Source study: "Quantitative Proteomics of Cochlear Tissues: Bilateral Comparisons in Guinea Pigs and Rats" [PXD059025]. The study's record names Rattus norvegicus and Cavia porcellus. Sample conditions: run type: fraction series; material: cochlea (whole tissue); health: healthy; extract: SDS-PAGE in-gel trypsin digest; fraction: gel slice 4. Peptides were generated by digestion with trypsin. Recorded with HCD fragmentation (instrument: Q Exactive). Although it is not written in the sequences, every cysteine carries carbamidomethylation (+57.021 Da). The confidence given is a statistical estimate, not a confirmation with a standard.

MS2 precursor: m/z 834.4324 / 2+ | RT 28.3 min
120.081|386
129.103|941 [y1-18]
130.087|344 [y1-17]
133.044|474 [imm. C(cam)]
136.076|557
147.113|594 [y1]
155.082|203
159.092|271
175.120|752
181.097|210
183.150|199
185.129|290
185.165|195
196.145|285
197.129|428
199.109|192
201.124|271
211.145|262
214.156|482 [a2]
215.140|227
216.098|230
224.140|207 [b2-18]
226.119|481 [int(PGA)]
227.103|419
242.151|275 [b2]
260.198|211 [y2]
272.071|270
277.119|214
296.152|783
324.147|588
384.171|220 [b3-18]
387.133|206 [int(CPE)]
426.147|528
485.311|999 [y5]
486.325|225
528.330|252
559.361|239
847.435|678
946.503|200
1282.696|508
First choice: QICPELENAQPGALK [0.90]
Mods: only the fixed ones
Molecular formula: C71H118N20O24S
Precursor mass error: +9.2 ppm
Cleavages seen: 4 of 14
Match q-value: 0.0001
Protein: Medium-chain acyl-CoA ligase ACSF2, mitochondrial (ACSF2, H0VND1)
Protein positions: 195-209
Protein's organism: Cavia porcellus